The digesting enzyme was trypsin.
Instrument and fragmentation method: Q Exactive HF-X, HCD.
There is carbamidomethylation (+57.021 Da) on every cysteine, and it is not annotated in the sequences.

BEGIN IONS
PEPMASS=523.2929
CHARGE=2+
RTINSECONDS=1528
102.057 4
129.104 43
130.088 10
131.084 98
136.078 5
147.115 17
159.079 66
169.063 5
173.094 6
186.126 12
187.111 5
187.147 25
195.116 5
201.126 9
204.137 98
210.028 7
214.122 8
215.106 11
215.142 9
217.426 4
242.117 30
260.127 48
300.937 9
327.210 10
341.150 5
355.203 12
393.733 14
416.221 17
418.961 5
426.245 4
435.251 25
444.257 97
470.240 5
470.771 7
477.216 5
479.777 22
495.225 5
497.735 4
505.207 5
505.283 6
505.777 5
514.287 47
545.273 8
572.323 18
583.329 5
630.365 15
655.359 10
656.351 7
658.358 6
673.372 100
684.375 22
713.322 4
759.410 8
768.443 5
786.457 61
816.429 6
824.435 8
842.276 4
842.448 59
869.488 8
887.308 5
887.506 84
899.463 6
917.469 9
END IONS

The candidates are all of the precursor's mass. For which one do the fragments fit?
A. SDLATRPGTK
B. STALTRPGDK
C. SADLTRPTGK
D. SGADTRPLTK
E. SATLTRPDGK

SATLTRPDGK, labeled E.

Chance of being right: 99%
Labelled peaks: 147.115 is y1, 204.137 is y2, 416.221 is y4, 572.323 is y5, 673.372 is y6, 786.457 is y7, 393.733 is y7++, 887.506 is y8, 444.257 is y8++, 479.777 is y9++, 159.079 is b2, 260.127 is b3, 630.365 is b6, 842.448 is b8, 899.463 is b9, 129.104 is y1-H2O, 130.088 is y1-NH3, 186.126 is y2-H2O, 187.111 is y2-NH3, 655.359 is y6-H2O, 656.351 is y6-NH3, 768.443 is y7-H2O, 869.488 is y8-H2O, 435.251 is y8-H2O++, 470.771 is y9-H2O++, 242.117 is b3-H2O, 355.203 is b4-H2O, 824.435 is b8-H2O, 131.084 is a2, 514.287 is parent-H2O++, 173.094 is int. AT, 187.147 is int. TL-CO, 215.142 is int. TL, 470.240 is int. TRPD